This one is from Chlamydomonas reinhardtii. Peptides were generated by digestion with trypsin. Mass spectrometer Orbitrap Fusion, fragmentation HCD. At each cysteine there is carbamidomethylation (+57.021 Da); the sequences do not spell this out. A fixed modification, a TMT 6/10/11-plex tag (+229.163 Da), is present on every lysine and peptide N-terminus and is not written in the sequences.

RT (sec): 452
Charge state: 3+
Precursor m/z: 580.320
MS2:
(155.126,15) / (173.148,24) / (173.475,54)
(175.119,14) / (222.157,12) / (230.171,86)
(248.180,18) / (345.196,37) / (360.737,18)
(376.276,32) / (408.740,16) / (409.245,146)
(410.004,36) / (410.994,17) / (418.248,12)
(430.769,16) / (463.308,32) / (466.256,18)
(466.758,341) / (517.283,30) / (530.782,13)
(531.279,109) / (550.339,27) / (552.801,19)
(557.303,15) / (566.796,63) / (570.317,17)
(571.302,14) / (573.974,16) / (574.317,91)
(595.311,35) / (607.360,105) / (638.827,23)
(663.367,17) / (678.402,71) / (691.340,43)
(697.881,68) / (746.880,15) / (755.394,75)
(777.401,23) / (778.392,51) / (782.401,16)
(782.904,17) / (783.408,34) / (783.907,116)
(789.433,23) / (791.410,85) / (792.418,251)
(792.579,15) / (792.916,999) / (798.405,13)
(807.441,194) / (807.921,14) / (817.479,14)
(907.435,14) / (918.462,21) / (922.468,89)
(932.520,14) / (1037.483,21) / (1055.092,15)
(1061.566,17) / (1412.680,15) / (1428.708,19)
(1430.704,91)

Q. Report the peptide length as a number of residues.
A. A total of 10 residues.

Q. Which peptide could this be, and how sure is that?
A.
1) DKDDEAGSSK - 99%

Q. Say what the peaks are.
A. 230.171 (cleaved tag), 345.196 (b1), 376.276 (y1), 409.245 (b3++), 463.308 (y2), 466.758 (b4++), 531.279 (b5++), 550.339 (y3), 566.796 (b6++), 574.317 (prec-H2O+++), 595.311 (b7++), 607.360 (y4), 638.827 (b8++), 678.402 (y5), 697.881 (y9++), 789.433 (y6-H2O), 807.441 (y6), 817.479 (b3), 922.468 (y7), 932.520 (b4), 1037.483 (y8), 1061.566 (b5)

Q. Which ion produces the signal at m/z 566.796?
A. The ion b6++ accounts for m/z 566.796: the first 6 residues (DKDDEA), charge 2+.

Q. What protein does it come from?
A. Protein kinase domain-containing protein (CHLRE_12g511850v5, A0A2K3D2I5), residues 113 to 122 (shared; other genes: 1).

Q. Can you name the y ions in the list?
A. y1, y2, y3, y4, y5, y6, y7, y8 and y9.

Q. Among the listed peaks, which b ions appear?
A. b1, b3, b4, b5, b6, b7 and b8.